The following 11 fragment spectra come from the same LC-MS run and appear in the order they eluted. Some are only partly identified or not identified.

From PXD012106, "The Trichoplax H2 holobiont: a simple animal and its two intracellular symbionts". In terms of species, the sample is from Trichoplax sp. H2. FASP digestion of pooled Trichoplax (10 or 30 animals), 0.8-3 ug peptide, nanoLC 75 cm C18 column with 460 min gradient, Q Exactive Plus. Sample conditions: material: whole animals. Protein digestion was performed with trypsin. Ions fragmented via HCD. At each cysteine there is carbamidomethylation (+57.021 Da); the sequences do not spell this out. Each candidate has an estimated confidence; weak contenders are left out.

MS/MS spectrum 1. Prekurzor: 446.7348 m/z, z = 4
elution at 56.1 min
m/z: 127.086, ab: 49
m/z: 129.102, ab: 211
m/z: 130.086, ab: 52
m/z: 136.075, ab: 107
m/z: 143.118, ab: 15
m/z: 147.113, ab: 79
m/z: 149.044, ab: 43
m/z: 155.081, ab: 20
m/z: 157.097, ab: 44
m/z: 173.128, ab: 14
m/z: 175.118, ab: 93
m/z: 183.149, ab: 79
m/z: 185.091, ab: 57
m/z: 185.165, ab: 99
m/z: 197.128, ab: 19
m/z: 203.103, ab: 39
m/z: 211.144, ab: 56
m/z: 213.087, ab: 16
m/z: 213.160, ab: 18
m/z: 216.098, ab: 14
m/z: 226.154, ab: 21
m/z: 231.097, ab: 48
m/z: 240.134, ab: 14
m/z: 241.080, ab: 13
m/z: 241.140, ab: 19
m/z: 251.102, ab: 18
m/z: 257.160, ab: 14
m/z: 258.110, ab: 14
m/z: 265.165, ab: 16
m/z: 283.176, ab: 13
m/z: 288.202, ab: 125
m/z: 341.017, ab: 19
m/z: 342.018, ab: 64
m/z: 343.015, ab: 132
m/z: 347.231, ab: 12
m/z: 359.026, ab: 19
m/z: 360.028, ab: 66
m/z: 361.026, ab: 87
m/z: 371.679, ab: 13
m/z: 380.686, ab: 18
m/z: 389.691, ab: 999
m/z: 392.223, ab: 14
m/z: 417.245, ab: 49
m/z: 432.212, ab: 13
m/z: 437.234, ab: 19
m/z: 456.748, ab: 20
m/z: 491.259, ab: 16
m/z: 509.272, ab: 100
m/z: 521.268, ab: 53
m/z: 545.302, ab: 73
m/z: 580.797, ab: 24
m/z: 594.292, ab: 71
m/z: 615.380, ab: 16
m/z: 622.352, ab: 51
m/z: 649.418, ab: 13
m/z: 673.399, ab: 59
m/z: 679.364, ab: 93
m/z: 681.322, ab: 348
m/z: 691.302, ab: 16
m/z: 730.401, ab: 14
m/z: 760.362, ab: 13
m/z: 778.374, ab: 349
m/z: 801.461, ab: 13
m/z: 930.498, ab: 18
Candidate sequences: not identified

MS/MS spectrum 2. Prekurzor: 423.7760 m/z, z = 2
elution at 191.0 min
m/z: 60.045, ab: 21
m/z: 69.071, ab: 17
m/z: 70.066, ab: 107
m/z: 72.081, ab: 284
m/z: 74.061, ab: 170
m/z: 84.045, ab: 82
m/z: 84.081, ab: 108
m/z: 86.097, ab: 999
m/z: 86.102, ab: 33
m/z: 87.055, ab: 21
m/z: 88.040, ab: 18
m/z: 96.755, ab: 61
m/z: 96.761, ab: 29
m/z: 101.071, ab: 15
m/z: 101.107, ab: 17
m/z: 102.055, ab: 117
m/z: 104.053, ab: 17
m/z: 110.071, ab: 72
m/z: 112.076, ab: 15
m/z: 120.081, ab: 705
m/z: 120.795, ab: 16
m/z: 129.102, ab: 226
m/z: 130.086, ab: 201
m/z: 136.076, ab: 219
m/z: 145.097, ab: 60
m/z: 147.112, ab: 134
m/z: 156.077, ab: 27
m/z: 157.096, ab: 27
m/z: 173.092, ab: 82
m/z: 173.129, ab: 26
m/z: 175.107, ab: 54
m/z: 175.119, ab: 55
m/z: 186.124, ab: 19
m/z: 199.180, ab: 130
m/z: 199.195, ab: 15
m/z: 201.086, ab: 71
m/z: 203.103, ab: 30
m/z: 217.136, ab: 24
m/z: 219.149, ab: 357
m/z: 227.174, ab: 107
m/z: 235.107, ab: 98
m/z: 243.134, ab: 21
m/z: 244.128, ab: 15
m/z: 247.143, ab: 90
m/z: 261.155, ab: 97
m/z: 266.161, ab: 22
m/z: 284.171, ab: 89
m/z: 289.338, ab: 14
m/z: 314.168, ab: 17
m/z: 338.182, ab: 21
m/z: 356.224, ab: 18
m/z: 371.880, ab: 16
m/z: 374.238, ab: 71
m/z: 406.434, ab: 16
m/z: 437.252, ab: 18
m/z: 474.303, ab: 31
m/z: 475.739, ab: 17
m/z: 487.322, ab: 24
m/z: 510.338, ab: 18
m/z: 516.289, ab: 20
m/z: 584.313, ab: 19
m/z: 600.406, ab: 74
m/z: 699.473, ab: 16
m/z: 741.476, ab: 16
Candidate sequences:
#1 FVLLLNK 95%
Fragment annotation:
* 72.08 = imm(V)
* 84.08 = imm(K-NH3)
* 86.10 = imm(L/I)
* 87.06 = imm(N)
* 101.11 = imm(K)
* 120.08 = imm(F)
* 129.10 = y1-H2O
* 130.09 = y1-NH3
* 147.11 = y1
* 199.18 = int(LL-CO)
* 219.15 = a2
* 227.17 = int(LL)
* 244.13 = y2-NH3
* 247.14 = b2
* 261.16 = y2
* 374.24 = y3
* 487.32 = y4
* 600.41 = y5
* 699.47 = y6

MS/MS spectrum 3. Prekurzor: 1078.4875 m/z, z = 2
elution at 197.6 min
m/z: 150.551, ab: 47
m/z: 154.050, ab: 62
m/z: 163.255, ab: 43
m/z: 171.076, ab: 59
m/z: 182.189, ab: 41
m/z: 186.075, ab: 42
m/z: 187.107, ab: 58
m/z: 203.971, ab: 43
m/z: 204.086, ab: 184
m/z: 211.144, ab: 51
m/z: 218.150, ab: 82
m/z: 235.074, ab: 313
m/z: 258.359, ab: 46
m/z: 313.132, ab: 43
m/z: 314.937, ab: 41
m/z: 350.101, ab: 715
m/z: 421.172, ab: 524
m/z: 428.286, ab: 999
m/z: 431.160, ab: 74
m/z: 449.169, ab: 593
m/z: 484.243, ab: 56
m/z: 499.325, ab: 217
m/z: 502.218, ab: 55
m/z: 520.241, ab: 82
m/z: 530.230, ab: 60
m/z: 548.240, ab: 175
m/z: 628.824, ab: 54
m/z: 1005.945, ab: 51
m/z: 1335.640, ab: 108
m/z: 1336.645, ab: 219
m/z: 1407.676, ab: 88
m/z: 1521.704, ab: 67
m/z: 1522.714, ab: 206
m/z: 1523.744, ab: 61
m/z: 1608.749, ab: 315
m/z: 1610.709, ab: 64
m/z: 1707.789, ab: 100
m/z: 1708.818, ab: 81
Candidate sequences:
#1 SM[Oxidation]DVVSNASCTTNCLAPLAK at M+1 90%
Fragment annotation:
* 171.08 = b2-CH4SO
* 187.11 = int(VS)
* 211.14 = int(PL)
* 218.15 = y2
* 235.07 = b2
* 350.10 = b3
* 421.17 = a4
* 428.29 = y4
* 431.16 = b4-H2O
* 449.17 = b4
* 484.24 = b5-CH4SO
* 499.33 = y5
* 520.24 = a5
* 530.23 = b5-H2O
* 548.24 = b5
* 1335.64 = y12
* 1336.65 = y12 M+1

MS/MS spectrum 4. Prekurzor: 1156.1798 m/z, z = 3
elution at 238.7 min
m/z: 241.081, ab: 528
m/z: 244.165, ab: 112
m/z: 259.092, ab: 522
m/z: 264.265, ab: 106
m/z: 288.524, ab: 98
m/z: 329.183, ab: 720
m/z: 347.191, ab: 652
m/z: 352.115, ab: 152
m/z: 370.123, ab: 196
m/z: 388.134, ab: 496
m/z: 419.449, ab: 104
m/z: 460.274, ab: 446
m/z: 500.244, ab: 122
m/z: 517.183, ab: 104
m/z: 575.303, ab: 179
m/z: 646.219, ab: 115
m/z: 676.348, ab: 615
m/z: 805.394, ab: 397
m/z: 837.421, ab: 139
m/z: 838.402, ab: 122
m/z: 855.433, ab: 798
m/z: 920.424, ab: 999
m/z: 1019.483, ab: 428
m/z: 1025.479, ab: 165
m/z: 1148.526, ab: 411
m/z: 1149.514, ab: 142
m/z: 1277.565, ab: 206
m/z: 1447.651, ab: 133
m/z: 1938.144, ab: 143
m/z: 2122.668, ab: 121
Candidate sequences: no peptide assigned

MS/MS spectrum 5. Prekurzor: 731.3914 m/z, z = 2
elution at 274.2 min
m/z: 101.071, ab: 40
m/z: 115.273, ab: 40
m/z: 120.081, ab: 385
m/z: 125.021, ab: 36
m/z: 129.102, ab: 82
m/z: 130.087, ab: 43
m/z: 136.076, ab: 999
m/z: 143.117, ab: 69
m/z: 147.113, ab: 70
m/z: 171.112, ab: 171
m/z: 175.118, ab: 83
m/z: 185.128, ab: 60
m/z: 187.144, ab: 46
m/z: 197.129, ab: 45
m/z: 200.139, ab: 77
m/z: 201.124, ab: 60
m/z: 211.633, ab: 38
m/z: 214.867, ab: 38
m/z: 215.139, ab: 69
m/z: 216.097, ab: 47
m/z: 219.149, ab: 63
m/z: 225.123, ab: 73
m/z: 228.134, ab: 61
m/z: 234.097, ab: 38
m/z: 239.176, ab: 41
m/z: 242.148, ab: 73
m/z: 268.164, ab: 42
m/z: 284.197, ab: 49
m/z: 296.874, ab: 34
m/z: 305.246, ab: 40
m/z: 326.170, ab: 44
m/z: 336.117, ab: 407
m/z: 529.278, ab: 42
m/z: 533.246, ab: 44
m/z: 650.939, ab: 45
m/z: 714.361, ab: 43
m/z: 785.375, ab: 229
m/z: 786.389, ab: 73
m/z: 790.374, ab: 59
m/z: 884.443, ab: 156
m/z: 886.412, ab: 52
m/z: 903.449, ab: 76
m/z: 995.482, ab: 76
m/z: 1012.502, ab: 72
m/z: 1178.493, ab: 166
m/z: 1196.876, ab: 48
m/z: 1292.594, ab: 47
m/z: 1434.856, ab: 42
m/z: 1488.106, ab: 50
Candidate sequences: unassigned

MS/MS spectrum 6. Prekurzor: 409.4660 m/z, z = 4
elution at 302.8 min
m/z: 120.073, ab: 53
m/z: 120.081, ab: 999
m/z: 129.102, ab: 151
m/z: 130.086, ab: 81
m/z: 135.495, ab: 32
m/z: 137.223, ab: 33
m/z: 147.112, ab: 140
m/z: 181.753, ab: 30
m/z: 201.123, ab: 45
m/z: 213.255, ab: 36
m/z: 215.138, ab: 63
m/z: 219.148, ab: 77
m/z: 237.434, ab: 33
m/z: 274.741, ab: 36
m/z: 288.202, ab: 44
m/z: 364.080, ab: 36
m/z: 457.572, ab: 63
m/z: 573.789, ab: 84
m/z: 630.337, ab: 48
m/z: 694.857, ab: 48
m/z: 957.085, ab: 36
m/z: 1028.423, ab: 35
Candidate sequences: no peptide assigned

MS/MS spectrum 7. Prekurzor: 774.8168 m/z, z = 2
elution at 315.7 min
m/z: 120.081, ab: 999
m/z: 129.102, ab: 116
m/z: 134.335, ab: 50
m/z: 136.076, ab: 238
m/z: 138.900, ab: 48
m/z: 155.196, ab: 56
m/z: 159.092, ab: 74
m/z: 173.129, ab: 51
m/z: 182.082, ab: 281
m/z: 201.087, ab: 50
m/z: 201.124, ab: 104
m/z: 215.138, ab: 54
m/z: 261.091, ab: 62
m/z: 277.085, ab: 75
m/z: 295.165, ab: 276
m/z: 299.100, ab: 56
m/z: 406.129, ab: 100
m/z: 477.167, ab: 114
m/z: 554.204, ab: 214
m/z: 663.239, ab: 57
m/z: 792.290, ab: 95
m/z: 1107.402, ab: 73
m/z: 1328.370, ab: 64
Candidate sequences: no peptide assigned

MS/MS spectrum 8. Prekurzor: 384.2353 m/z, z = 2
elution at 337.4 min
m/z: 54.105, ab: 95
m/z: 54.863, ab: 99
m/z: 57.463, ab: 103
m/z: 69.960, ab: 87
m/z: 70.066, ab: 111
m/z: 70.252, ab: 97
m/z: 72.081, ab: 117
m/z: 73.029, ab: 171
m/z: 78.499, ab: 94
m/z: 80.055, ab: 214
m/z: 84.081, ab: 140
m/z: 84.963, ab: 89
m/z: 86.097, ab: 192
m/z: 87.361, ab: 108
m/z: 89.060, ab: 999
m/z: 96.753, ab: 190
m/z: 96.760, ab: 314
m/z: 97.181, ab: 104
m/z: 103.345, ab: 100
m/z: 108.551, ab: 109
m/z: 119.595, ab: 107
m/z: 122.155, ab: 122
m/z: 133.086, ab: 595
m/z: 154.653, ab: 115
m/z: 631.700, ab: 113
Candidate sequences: unidentified

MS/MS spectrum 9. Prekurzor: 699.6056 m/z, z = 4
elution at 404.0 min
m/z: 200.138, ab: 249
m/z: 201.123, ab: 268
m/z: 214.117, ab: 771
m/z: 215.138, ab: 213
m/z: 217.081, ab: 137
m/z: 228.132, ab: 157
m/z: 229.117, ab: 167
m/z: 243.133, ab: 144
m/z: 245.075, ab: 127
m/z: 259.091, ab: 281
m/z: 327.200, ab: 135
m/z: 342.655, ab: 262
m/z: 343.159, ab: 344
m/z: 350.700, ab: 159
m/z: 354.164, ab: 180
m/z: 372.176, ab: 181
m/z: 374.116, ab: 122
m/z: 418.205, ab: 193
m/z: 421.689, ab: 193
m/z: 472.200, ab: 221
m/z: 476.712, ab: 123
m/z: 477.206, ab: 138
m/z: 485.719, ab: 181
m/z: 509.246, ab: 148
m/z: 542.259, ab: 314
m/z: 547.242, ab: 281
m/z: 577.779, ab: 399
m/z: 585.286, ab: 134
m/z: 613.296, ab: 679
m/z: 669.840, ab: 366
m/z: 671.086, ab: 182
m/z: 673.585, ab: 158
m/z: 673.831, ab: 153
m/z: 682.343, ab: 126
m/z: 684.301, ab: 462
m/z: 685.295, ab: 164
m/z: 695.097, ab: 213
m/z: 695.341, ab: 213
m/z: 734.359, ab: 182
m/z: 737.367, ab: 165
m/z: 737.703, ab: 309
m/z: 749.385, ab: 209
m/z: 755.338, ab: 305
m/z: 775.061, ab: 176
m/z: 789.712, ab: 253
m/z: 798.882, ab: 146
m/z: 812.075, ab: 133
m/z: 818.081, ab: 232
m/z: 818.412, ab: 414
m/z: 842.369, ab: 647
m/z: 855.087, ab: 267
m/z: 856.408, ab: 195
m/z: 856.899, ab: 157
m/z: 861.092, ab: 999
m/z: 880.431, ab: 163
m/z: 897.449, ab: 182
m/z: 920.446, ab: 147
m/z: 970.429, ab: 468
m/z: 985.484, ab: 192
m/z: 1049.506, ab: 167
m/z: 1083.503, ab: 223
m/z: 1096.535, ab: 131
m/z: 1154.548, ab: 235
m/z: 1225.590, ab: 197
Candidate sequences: unidentified

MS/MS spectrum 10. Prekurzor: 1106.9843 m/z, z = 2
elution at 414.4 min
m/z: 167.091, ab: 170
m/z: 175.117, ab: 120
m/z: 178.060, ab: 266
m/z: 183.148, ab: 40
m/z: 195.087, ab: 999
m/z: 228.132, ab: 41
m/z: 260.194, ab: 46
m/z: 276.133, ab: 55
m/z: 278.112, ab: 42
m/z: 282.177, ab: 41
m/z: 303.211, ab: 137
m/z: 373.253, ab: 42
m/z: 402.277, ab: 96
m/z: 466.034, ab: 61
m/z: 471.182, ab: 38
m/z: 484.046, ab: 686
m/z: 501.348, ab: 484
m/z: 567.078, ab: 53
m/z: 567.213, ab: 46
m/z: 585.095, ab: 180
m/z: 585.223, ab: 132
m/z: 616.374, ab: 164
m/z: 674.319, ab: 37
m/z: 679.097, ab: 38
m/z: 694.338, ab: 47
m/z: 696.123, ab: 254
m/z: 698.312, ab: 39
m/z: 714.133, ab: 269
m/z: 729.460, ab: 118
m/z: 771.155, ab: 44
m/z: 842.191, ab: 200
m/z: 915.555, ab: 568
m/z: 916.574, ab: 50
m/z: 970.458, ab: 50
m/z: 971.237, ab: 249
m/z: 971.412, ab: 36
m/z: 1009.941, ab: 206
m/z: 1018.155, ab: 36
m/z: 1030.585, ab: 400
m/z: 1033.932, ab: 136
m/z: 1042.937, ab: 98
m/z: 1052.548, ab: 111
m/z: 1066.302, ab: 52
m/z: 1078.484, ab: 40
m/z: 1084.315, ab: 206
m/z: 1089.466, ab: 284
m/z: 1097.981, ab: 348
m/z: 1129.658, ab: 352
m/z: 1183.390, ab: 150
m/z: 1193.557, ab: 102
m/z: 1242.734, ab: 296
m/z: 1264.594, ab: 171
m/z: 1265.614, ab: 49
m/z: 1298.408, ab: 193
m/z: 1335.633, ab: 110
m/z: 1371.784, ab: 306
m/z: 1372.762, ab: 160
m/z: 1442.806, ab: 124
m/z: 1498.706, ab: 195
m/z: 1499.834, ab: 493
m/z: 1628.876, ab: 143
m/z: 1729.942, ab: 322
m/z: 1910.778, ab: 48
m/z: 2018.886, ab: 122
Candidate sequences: no reliable match

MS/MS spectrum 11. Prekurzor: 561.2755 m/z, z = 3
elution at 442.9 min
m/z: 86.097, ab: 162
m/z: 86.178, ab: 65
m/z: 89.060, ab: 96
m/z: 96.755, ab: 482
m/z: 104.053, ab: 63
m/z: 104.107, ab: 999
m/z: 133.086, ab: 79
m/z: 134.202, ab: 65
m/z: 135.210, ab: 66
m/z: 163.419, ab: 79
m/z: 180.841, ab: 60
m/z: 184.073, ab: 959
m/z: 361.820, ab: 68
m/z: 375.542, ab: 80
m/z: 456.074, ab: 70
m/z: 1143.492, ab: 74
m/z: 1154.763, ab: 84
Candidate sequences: no peptide assigned